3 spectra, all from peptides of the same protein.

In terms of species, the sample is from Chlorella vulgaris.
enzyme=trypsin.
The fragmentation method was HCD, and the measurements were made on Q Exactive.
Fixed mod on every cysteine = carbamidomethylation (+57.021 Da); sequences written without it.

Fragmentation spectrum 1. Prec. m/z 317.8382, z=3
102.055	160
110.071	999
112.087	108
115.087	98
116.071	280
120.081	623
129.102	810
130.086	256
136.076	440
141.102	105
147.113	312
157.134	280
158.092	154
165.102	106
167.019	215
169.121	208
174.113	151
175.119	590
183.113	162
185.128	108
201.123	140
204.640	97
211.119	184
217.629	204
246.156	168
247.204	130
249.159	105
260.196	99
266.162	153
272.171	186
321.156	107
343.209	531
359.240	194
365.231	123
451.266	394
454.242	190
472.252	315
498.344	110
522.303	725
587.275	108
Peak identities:
116.071	y1+ +P
272.171	y2+ +R
343.209	y3+ +A
472.252	y4+ +E
587.275	y5+ +D
266.162	b2+ +HK
365.231	b3+ +V
454.242	y4-H2O+
174.113	b3-H2O++
102.055	immonium E
110.071	immonium H
112.087	immonium R-NH3
Possible sequences:
#1 HKVDEARP (99%)

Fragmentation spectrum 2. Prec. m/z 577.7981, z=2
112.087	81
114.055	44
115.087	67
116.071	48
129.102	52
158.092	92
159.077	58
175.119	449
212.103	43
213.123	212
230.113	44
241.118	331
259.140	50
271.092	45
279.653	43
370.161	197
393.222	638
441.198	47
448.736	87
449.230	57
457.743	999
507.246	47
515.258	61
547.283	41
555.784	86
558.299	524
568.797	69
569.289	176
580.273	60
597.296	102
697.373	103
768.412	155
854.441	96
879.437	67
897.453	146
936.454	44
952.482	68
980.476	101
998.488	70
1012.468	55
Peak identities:
175.119	y1+ +R
558.299	y5+
279.653	y5++
393.222	y7++ +AR
457.743	y8++ +E
515.258	y9++ +D
241.118	b2+ +[Delta:H(2)C(2)]-VD
370.161	b3+ +E
441.198	b4+ +A
597.296	b5+ +R
879.437	b8+ +PNA
980.476	b9+ +T
158.092	y1-NH3+
259.140	y2-NH3+
697.373	y6-NH3+
768.412	y7-NH3+
897.453	y8-NH3+
448.736	y8-H2O++
449.230	y8-NH3++
580.273	b5-NH3+
213.123	a2+
952.482	a9+
568.797	precursor-H2O++
569.289	precursor-NH3++
212.103	internal PN
112.087	immonium R-NH3
Possible sequences:
#1 [Delta:H(2)C(2)]-VDEARPNATR (90%)

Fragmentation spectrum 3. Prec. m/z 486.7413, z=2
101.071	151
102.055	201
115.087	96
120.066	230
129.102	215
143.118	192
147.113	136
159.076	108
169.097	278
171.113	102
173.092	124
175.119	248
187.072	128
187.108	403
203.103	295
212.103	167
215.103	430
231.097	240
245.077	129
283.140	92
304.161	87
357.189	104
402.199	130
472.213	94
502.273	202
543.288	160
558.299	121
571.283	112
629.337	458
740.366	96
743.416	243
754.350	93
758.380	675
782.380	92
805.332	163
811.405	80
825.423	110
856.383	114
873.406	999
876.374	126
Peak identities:
120.066	y1+ +T
402.199	y4+ +PNA
558.299	y5+ +R
629.337	y6+ +A
758.380	y7+ +E
873.406	y8+ +D
215.103	b2+ +VD
571.283	b5+ +EAR
782.380	b7+ +PN
102.055	y1-H2O+
173.092	y2-H2O+
740.366	y7-H2O+
856.383	y8-NH3+
187.108	a2+
543.288	a5+
212.103	internal PN
245.077	internal DE
283.140	internal PNA
357.189	internal EAR
472.213	internal DEAR
Possible sequences:
#1 VDEARPNAT (99%)

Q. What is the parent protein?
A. Antifreeze protein (hiC12, Q9SLP7).

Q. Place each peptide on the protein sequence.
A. HKVDEARP (93-100), VDEARPNAT (95-103), VDEARPNATR (95-104).

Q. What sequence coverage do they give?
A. 12/104 residues (12%).